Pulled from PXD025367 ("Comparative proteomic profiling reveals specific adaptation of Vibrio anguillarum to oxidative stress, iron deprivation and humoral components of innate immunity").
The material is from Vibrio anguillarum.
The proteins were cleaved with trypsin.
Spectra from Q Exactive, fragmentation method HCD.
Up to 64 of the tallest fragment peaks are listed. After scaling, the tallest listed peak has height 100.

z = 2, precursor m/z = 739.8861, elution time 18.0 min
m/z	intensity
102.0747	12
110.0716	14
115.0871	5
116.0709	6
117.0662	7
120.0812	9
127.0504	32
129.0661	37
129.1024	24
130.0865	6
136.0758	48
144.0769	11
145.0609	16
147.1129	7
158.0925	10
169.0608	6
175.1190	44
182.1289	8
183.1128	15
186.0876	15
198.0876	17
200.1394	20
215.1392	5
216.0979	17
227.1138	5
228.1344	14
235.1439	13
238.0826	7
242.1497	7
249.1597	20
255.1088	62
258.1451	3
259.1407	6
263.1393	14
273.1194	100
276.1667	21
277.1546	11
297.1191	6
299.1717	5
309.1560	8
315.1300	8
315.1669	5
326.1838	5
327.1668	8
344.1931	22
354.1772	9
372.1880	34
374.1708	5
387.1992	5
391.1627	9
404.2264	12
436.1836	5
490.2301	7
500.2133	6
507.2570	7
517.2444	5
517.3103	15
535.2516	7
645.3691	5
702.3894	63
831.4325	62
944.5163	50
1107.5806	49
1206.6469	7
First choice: GSQVYIEGQLQTR, 0.99
Share of listed intensity explained: 79%; Cleavages seen: 11 of 12; Precursor neutral mass: 1477.758 Da
Explained peaks: 117.0662 is a2, 127.0504 is b2-H2O, 136.0758 is imm(Y), 145.0609 is b2, 158.0925 is y1-NH3, 175.1190 is y1, 186.0876 is GQ internal, 198.0876 is SQ-H2O internal, 200.1394 is QV-CO internal, 216.0979 is SQ internal, 228.1344 is QV internal, 235.1439 is VY-CO internal, 242.1497 is QL internal, 249.1597 is YI-CO internal, 255.1088 is b3-H2O, 259.1407 is y2-NH3, 263.1393 is VY internal, 273.1194 is b3, 276.1667 is y2, 277.1546 is YI internal, 297.1191 is EGQ-H2O internal, 299.1717 is GQL internal, 315.1300 is EGQ internal, 315.1669 is SQV internal, 344.1931 is a4, 354.1772 is b4-H2O, 372.1880 is b4, 387.1992 is y3-NH3, 404.2264 is y3, 507.2570 is a5, 517.2444 is b5-H2O, 517.3103 is y4, 535.2516 is b5, 645.3691 is y5, 702.3894 is y6, 831.4325 is y7, 944.5163 is y8, 1107.5806 is y9, 1206.6469 is y10